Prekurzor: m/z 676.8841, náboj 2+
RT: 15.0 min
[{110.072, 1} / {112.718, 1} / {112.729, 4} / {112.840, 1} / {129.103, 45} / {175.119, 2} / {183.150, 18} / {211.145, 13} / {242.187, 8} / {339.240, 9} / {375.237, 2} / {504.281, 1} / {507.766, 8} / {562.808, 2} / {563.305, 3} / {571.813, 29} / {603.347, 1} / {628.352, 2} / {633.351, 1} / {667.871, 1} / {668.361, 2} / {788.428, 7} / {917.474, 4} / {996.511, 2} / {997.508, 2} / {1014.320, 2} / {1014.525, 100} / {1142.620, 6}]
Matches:
1. PLKPEGQVELSR 0.99
Modified residues: none; Explained intensity: 79%; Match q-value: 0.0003; From protein: Aldehyde ferredoxin oxidoreductase (GFC01_00320, A0A6N7IN37); Protein positions: 459-470
Fragment ions:
175.119,y1
183.150,a2
211.145,b2
242.187,internal LK
339.240,b3
375.237,y3
504.281,y4
507.766,y9(2+)
562.808,y10-18(2+)
563.305,y10-17(2+)
571.813,y10(2+)
603.347,y5
628.352,y11(2+)
667.871,parent-18(2+)
788.428,y7
917.474,y8
996.511,y9-18
997.508,y9-17
1014.525,y9
1142.620,y10

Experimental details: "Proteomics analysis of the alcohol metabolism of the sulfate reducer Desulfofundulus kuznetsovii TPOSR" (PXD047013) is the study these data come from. Derived from Desulfofundulus sp. TPOSR. Sample conditions: strain: TPOSR (DSM 110707); genome: GCF_011393055.1; material: cells; treatment: lactate (20 mM) as electron donor; time: mid-exponential phase. Digestion was done with trypsin. Fragmentation by HCD; spectra measured on Orbitrap Exploris 480.